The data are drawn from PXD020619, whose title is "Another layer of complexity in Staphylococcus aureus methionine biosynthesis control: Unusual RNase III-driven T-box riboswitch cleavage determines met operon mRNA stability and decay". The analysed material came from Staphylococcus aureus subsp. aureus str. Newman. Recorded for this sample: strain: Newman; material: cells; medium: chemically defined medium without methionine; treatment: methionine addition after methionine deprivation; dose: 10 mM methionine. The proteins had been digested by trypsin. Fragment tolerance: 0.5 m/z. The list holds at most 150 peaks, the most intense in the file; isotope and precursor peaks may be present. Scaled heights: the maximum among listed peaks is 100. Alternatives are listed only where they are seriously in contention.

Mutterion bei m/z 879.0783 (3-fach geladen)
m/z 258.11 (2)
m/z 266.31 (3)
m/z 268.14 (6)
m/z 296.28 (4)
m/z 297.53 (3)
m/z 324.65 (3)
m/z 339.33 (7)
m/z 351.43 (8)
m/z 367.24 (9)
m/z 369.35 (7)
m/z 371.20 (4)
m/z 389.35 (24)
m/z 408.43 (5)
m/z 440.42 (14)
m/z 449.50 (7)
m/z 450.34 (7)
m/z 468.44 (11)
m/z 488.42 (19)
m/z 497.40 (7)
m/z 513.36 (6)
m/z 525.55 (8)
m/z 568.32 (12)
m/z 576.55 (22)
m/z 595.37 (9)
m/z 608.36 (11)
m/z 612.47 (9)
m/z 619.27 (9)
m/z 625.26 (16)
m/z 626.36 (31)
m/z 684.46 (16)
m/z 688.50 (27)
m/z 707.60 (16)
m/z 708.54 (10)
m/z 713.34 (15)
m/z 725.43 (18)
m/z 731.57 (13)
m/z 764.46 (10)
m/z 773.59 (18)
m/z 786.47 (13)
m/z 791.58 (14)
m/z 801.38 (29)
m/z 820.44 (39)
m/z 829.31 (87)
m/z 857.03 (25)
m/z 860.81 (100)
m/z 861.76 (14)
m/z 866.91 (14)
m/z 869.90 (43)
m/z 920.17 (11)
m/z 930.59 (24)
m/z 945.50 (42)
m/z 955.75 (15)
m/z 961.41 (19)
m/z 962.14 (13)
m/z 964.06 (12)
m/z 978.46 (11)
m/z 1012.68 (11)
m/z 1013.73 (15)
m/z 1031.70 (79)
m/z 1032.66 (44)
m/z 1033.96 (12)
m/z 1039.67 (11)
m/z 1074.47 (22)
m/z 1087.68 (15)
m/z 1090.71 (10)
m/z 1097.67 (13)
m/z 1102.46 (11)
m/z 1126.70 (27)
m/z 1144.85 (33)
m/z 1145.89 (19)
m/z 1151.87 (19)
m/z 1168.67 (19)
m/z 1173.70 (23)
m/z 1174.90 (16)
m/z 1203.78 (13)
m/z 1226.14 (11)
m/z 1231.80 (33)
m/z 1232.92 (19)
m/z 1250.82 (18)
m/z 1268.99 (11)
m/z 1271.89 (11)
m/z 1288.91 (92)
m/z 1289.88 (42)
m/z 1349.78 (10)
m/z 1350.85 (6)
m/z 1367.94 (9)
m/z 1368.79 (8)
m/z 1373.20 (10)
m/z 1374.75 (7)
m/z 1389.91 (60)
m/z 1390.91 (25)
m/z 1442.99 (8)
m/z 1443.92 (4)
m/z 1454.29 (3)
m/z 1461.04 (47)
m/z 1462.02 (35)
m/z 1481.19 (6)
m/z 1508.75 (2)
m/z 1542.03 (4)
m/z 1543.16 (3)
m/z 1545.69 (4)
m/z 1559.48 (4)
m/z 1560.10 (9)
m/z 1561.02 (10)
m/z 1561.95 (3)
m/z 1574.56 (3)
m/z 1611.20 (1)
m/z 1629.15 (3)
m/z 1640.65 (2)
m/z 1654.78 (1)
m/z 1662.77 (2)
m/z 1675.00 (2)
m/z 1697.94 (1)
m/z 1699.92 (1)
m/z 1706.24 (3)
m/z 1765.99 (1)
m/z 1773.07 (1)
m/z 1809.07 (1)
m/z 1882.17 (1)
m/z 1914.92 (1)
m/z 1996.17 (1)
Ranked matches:
1. IVEDGGHFLEEDGFETFTALQDR[+10.0083] (very high)
Theoretical neutral mass: 2634.2113 Da; Intensity explained: 8%; Bonds covered: 8 of 22; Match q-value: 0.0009; Residues whose order the peaks leave open: I1-E10, E11-G13, T16-F17, A19-Q21
Annotated peaks: [(595.37, "y5-NH3"), (612.47, "y5"), (619.27, "y10++"), (713.34, "y6"), (764.46, "b14-H2O++"), (773.59, "b14++"), (961.41, "y8"), (962.14, "b17++"), (1012.68, "b18++"), (1097.67, "b10"), (1168.67, "b21++"), (1226.14, "b22++"), (1545.69, "b14")]